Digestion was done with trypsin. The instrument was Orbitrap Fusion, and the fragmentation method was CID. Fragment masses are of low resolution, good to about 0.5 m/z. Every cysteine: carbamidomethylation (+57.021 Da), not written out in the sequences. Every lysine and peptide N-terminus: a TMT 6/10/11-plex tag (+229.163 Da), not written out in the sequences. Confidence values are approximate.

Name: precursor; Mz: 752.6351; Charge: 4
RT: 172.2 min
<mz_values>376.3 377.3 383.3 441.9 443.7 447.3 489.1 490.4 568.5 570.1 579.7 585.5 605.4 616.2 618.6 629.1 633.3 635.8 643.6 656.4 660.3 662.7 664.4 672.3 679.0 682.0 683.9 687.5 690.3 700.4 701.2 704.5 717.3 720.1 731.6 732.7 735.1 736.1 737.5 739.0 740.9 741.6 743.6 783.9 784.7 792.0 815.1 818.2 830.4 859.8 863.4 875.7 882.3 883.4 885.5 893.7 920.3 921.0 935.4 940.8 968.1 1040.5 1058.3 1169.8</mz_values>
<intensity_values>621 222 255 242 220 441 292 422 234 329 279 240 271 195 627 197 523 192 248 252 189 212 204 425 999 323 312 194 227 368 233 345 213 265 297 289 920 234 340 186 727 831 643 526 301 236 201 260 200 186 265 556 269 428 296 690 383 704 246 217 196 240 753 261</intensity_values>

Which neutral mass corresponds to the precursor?
By the relation M = (m/z − 1.00728) × 4, M is 3006.511 Da.

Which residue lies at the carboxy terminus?
It is lysine (K).

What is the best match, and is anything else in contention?
GFAQFIM(ox)EPITQIFDCVM(ox)QNK
ID confidence: very high
Runners-up: none close

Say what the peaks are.
1058.3 y15 2+ | 740.9 b11 2+ | 893.7 b6 | 618.6 y3 | 376.3 y1 | 633.3 b4 | 490.4 y2 | 920.3 y13 2+ | 605.4 a4 | 1169.8 b8 | 383.3 y4 2+ | 935.4 b14 2+ | 1040.5 b7 | 377.3 y1 isotope | 815.1 y11 2+

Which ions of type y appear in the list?
y1, y2, y3, y4, y11, y13 and y15.

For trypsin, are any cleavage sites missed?
Count: 0.